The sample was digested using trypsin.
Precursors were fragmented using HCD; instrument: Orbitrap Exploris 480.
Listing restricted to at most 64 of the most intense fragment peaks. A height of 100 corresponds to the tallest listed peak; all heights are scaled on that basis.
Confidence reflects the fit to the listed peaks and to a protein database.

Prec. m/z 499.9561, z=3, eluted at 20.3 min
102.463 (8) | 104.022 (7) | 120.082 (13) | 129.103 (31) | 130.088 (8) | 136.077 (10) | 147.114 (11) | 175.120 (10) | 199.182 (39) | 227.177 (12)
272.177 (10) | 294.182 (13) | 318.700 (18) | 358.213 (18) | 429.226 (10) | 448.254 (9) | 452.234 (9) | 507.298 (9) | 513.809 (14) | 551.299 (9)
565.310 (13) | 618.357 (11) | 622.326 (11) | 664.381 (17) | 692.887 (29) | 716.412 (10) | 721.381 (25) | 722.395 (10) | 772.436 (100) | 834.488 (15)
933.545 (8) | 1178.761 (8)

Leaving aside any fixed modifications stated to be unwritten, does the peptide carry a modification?
No, there is none to report.

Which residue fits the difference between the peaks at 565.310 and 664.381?
The match is valine (V): gap 99.071, residue mass 99.068.

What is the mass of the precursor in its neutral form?
In daltons, 1496.846, from (m/z − 1.00728) × 3.

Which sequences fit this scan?
IGKEHVLVDVNFK
Chance of being right: 99%
Alternatives: nothing close

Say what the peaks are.
imm F: 120.082
y1-H2O+: 129.103
y1-NH3+: 130.088
y1+: 147.114
y2+: 294.182
y4+: 507.298
b5+: 565.310
y5+: 622.326
b6+: 664.381
y12++: 692.887
y6+: 721.381
y7+: 834.488
y8+: 933.545

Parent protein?
Small ribosomal subunit protein bS1 (C3Y92_01540, A0A4P6HG13, Solidesulfovibrio carbinolicus), residues 47 to 59.

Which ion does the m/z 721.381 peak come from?
The m/z 721.381 peak is y6+, meaning the last 6 residues (VDVNFK), charge 1+.

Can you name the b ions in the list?
b5 and b6.

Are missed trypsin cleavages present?
The missed-cleavage count is 1, with no cut after K3.